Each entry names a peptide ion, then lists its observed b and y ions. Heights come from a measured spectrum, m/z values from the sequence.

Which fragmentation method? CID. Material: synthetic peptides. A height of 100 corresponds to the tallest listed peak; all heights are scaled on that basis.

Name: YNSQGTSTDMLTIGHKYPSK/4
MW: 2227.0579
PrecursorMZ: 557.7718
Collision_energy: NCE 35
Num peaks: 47
166.1024 2 y3++
208.1235 1 y5+++
234.1448 3 y2+
247.6341 4 y4++
272.8169 2 y7+++
278.1135 26 b2+
310.5116 7 y8+++
331.1976 6 y3+
344.1942 5 y9+++
365.1456 10 b3+
380.2110 5 y6++
381.8889 14 y10+++
408.7218 15 y7++
425.5690 29 y11+++
463.9113 16 y12+++
465.2638 28 y8++
493.2041 30 b4+
494.2609 18 y4+
497.5939 31 y13+++
515.7877 66 y9++
526.6046 57 y14+++
550.2256 10 b5+
572.3297 65 y10++
579.2943 9 y16+++
621.9805 21 y17+++
622.3559 21 y5+
633.2965 31 b17+++
637.8499 69 y11++
650.9911 100 y18+++
651.2733 100 b6+
689.0055 24 y19+++
694.6581 9 b19+++
695.3634 80 y12++
738.3053 23 b7+
745.8872 39 y13++
759.4148 3 y6+
789.4033 70 y14++
816.4363 6 y7+
839.9271 7 y15++
929.5203 6 y8+
932.4671 1 y17++
949.4411 2 b17++
954.3799 9 b9+
1030.5680 2 y9+
1033.0046 1 y19++
1041.4835 1 b19++
1085.4204 3 b10+

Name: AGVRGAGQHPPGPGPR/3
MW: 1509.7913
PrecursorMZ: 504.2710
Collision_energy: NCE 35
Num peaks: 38
165.1002 1 y3++
175.1190 1 y1+
213.6266 1 y4++
221.1321 1 b5++
228.1343 1 b3+
242.1373 1 y5++
272.1717 1 y2+
290.6637 11 y6++
329.1932 1 y3+
339.1901 100 y7++
349.1906 1 b8++
384.2354 1 b4+
407.7196 5 y8++
417.7201 37 b9++
426.2459 4 y4+
441.2568 1 b5+
466.2465 11 b10++
471.7488 1 y9++
483.2674 11 y5+
500.2596 1 y10++
512.2939 1 b6+
535.7781 1 y11++
543.2836 3 b12++
564.2889 2 y12++
569.3154 2 b7+
580.3202 41 y6+
591.8100 1 b13++
620.3207 4 b14++
642.3394 2 y13++
668.8471 1 b15++
677.3729 54 y7+
691.8737 1 y14++
697.3740 26 b8+
720.3843 1 y15++
814.4318 1 y8+
834.4329 56 b9+
931.4857 1 b10+
1085.5599 1 b12+

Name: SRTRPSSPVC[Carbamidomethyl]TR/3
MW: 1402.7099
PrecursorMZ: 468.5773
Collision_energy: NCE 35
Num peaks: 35
138.5870 1 y2++
173.0977 1 b3++
175.1190 13 y1+
218.6023 1 y3++
244.1404 8 b2+
251.1482 25 b4++
268.1365 2 y4++
276.1666 8 y2+
299.6746 5 b5++
316.6629 41 y5++
343.1906 7 b6++
345.1881 3 b3+
360.1789 7 y6++
386.7067 25 b7++
403.6949 4 y7++
435.2330 6 b8++
436.1973 54 y3+
452.2213 28 y8++
484.7672 52 b9++
501.2892 10 b4+
530.2719 11 y9++
535.2657 30 y4+
564.7826 37 b10++
580.7957 94 y10++
598.3420 3 b5+
615.3064 25 b11++
632.3185 100 y5+
685.3740 4 b6+
719.3505 17 y6+
772.4060 1 b7+
806.3825 6 y7+
869.4588 1 b8+
903.4353 18 y8+
968.5272 1 b9+
1059.5364 1 y9+

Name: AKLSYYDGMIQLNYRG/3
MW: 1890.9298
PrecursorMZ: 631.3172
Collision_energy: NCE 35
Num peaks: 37
198.1055 1 y3++
200.1394 3 b2+
232.1404 5 y2+
255.1270 1 y4++
282.1630 1 b5++
311.6690 5 y5++
313.2234 5 b3+
375.6983 19 y6++
395.2037 18 y3+
400.2554 6 b4+
421.2082 4 b7++
432.2403 32 y7++
497.7606 8 y8++
509.2467 95 y4+
515.2391 15 b9++
526.2713 9 y9++
563.3188 21 b5+
571.7812 21 b10++
583.7848 25 y10++
622.3307 100 y5+
635.8105 2 b11++
665.3165 7 y11++
692.3525 28 b12++
726.3821 11 b6+
749.3740 14 b13++
750.3893 91 y6+
790.3641 6 y13++
841.4091 7 b7+
846.9061 9 y14++
863.4734 14 y7+
898.4305 3 b8+
994.5139 3 y8+
1029.4709 37 b9+
1051.5353 2 y9+
1142.5551 16 b10+
1166.5623 1 y10+
1270.6136 5 b11+

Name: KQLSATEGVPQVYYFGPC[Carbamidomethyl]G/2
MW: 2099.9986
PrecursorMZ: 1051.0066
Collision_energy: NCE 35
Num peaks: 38
333.1227 4 y3+
370.2449 1 b3+
390.1442 7 y4+
457.2769 1 b4+
506.2771 1 b10++
528.3140 1 b5+
537.2126 8 y5+
570.3064 1 b11++
629.3617 1 b6+
700.2759 9 y6+
701.3723 2 b13++
758.4043 5 b7+
782.9039 1 b14++
815.4258 2 b8+
856.4381 1 b15++
863.3392 10 y7+
884.9489 1 b16++
914.4942 94 b9+
933.4753 1 b17++
962.4077 3 y8+
1011.5469 1 b10+
1013.4906 3 b18++
1090.4662 1 y9+
1139.6055 4 b11+
1187.5190 100 y10+
1238.6740 16 b12+
1286.5874 2 y11+
1343.6089 5 y12+
1401.7373 14 b13+
1472.6515 1 y13+
1564.8005 11 b14+
1573.6991 2 y14+
1644.7363 1 y15+
1711.8690 14 b15+
1731.7683 1 y16+
1768.8905 7 b16+
1844.8524 1 y17+
1972.9109 1 y18+

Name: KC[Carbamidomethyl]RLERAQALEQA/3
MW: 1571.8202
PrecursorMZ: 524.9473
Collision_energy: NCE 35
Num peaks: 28
218.1135 4 y2+
223.1206 1 b3++
279.6627 1 b4++
289.1329 1 b2+
344.1840 1 b5++
347.1561 1 y3+
422.2345 1 b6++
443.7407 4 y8++
445.2340 1 b3+
460.2402 1 y4+
531.2773 1 y5+
557.3009 5 b9++
558.3181 6 b4+
564.8040 1 y10++
613.8430 41 b10++
642.8546 1 y11++
659.3359 1 y6+
678.3643 91 b11++
687.3607 9 b5+
722.8699 12 y12++
730.3730 1 y7+
742.3936 100 b12++
843.4618 1 b6+
886.4741 1 y8+
914.4989 1 b7+
1015.5167 1 y9+
1042.5575 1 b8+
1128.6007 1 y10+

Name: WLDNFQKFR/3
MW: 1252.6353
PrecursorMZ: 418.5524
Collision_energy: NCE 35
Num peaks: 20
161.5973 1 y2++
175.1190 2 y1+
225.6448 1 y3++
289.6741 1 y4++
300.1707 5 b2+
322.1874 6 y2+
363.2083 3 y5++
415.1976 1 b3+
450.2823 6 y3+
466.7349 1 b7++
477.7432 100 y7++
529.2405 1 b4+
540.2691 1 b8++
578.3409 3 y4+
676.3090 1 b5+
725.4093 1 y5+
804.3675 1 b6+
839.4523 1 y6+
932.4625 1 b7+
954.4792 1 y7+

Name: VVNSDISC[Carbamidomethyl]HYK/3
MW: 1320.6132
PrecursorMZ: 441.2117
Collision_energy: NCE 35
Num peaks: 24
147.1128 1 y1+
199.1441 8 b2+
224.1212 1 y3++
304.1365 1 y4++
310.1761 1 y2+
313.1870 1 b3+
347.6525 1 y5++
400.2191 1 b4+
404.1945 5 y6++
447.2350 1 y3+
461.7080 1 y7++
505.2240 4 y8++
506.7295 1 b9++
515.2460 2 b5+
562.2455 100 y9++
588.2611 1 b10++
607.2657 1 y4+
611.7797 17 y10++
628.3301 1 b6+
694.2977 2 y5+
715.3621 1 b7+
807.3818 1 y6+
922.4088 1 y7+
1012.4517 1 b9+

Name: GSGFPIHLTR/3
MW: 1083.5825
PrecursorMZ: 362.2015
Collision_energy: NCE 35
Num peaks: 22
138.5870 1 y2++
145.0608 100 b2+
175.1190 7 y1+
195.1290 2 y3++
202.0822 4 b3+
263.6584 70 y4++
276.1666 21 y2+
320.2005 10 y5++
349.1506 39 b4+
368.7269 5 y6++
389.2507 82 y3+
405.2189 1 b8++
442.2610 89 y7++
446.2034 2 b5+
455.7427 2 b9++
470.7718 29 y8++
514.2878 6 y9++
526.3096 38 y4+
559.2875 1 b6+
639.3937 3 y5+
736.4464 5 y6+
910.4781 1 b9+

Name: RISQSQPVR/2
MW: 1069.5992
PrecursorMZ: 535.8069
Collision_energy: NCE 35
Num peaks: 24
175.1190 32 y1+
243.1452 1 b4++
250.1530 1 y4++
270.1924 4 b2+
274.1874 1 y2+
286.6612 4 b5++
293.6690 1 y5++
350.6905 3 b6++
357.2245 3 b3+
357.6983 3 y6++
371.2401 17 y3+
399.2169 6 b7++
448.7511 1 b8++
457.7563 3 y8++
485.2831 12 b4+
499.2987 4 y4+
572.3151 9 b5+
586.3307 10 y5+
700.3737 100 b6+
714.3893 4 y6+
797.4265 2 b7+
801.4213 33 y7+
896.4948 70 b8+
914.5054 36 y8+

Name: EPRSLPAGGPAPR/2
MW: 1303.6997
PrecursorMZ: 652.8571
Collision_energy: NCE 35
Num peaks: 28
227.1026 1 b2+
272.1717 1 y2+
313.1745 1 y7++
343.2088 1 y3+
376.2085 1 b7++
383.2037 1 b3+
418.2429 1 y9++
433.2299 1 b9++
440.2616 1 y4+
470.2358 1 b4+
497.2831 1 y5+
517.2749 1 b11++
539.8094 2 y11++
554.3045 1 y6+
583.3198 1 b5+
588.3358 100 y12++
625.3416 1 y7+
680.3726 1 b6+
722.3944 1 y8+
751.4097 1 b7+
808.4312 1 b8+
835.4785 1 y9+
865.4526 1 b9+
922.5105 1 y10+
962.5054 1 b10+
1033.5425 1 b11+
1130.5953 1 b12+
1175.6643 1 y12+

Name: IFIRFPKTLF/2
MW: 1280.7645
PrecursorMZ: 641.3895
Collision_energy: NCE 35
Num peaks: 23
261.1598 17 b2+
279.1703 10 y2+
303.1865 1 y5++
374.2438 3 b3+
380.2180 3 y3+
387.7367 2 b6++
451.7842 7 b7++
502.3080 56 b8++
508.3130 7 y4+
511.3133 12 y8++
530.3449 22 b4+
558.8500 100 b9++
584.8475 14 y9++
605.3657 15 y5+
677.4133 25 b5+
752.4341 7 y6+
774.4661 5 b6+
902.5611 72 b7+
908.5353 7 y7+
1003.6088 27 b8+
1021.6193 13 y8+
1116.6929 8 b9+
1168.6877 2 y9+

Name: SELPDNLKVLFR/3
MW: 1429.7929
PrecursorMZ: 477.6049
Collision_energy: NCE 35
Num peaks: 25
175.1190 1 y1+
217.0819 18 b2+
218.1394 1 y3++
267.6736 1 y4++
322.1874 1 y2+
330.1660 7 b3+
331.7210 1 y5++
388.2631 1 y6++
427.2187 1 b4+
435.2714 1 y3+
445.2845 1 y7++
498.7717 1 b9++
502.7980 1 y8++
534.3398 1 y4+
542.2457 1 b5+
551.3244 70 y9++
555.3137 1 b10++
607.8664 100 y10++
656.2886 1 b6+
662.4348 1 y5+
672.3877 1 y11++
769.3727 1 b7+
889.5618 1 y7+
897.4677 1 b8+
996.5360 1 b9+

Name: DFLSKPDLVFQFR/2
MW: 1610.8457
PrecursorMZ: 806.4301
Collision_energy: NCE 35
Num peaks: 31
263.1026 6 b2+
322.1874 1 y2+
376.1867 6 b3+
402.2003 1 b7++
405.2371 1 y6++
450.2459 1 y3+
463.2187 8 b4+
508.2766 1 b9++
511.2769 1 y8++
575.3244 5 y9++
581.8108 1 b10++
591.3137 1 b5+
597.3143 6 y4+
618.8404 5 y10++
645.8401 1 b11++
675.3824 6 y11++
688.3665 1 b6+
696.3828 4 y5+
719.3743 1 b12++
748.9166 16 y12++
809.4669 3 y6+
916.4775 1 b8+
924.4938 2 y7+
1015.5459 2 b9+
1021.5466 100 y8+
1149.6415 5 y9+
1162.6143 1 b10+
1236.6736 7 y10+
1290.6729 1 b11+
1349.7576 1 y11+
1437.7413 1 b12+